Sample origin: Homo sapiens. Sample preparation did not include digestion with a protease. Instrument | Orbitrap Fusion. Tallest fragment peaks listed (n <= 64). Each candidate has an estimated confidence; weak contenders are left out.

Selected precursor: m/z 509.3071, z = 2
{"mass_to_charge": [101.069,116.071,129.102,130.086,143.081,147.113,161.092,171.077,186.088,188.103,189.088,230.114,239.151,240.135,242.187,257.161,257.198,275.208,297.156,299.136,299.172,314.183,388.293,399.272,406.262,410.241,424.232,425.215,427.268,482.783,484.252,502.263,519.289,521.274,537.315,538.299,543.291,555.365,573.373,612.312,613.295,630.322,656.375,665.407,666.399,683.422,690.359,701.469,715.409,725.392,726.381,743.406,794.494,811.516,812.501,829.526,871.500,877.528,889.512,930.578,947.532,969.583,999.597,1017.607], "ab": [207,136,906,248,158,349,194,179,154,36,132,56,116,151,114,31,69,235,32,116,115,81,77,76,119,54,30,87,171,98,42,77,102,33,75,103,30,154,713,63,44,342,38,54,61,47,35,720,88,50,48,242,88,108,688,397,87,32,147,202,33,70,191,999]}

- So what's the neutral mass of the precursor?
  The m/z less the proton mass (1.00728), all multiplied by 2, is 1016.600 Da.

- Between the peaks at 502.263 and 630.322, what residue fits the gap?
  Difference 128.059, in line with glutamine (Q) (residue mass 128.059).

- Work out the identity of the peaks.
  129.102 y1-18; 130.086 y1-17; 147.113 y1; 161.092 a2; 171.077 b2-18; 186.088 int GQ; 189.088 b2; 230.114 int TQ; 242.187 int IK; 257.161 int QK; 257.198 y2-18; 275.208 y2; 299.136 b3-18; 299.172 int GQI; 314.183 int QKG; 388.293 y3; 427.268 int KGQI; 484.252 b5-18; 502.263 b5; 573.373 y5; 612.312 b6-18; 613.295 b6-17; 630.322 b6; 701.469 y6; 715.409 a7; 725.392 b7-18; 726.381 b7-17; 743.406 b7; 812.501 y7-17; 829.526 y7; 871.500 b8; 930.578 y8; 1017.607 precursor

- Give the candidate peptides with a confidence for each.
  #1 STQKGQIKK (confidence 0.99)